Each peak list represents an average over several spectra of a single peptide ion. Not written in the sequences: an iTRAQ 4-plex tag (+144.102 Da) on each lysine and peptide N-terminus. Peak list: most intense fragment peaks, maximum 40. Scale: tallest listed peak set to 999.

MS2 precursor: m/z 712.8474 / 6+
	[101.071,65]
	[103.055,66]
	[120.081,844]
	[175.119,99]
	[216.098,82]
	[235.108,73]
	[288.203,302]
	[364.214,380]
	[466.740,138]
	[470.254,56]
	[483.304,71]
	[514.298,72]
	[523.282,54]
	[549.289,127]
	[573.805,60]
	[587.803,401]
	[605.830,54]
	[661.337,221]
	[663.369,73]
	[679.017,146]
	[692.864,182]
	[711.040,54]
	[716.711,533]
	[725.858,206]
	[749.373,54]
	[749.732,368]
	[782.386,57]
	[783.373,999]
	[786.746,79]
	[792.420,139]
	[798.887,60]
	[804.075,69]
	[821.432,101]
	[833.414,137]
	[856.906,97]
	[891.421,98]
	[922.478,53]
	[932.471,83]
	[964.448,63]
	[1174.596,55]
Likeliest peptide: SGFARPGDLEFEDFSQVINRVPS(+79.97)DSSLGTPDGRPELR
Conf.: 75%
Lower-ranked matches: SGFARPGDLEFEDFS(+79.97)QVINRVPSDSSLGTPDGRPELR (prob. 10%)
The fragments leave the site open.
From protein: Cdc42-interacting protein 4 (Trip10, Q8CJ53)
Peak assignments (top candidate): imm Q = 101.071, imm F = 120.081, y1 = 175.119, int(SQ) = 216.098, int(FS) = 235.108, y2 = 288.203, y6^2+ = 364.214, b8^2+ = 466.740, y8^2+ = 470.254, int(VINR) = 483.304, y4 = 514.298, b9^2+ = 523.282, y10^2+ = 549.289, b10^2+ = 587.803, y11^2+ = 605.830, b11^2+ = 661.337, b5 = 663.369, y13^2+ = 692.864, b12^2+ = 725.858, y20^3+ = 749.373, y21^3+ = 782.386, b13^2+ = 783.373, b20^3+ = 804.075, y16-H3PO4^2+ = 833.414, b14^2+ = 856.906, b15-H2O^2+ = 891.421, y8-NH3 = 922.478, b8 = 932.471, b16^2+ = 964.448, b10 = 1174.596

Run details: The analysed material came from Mus musculus. Fragment ions were generated by HCD.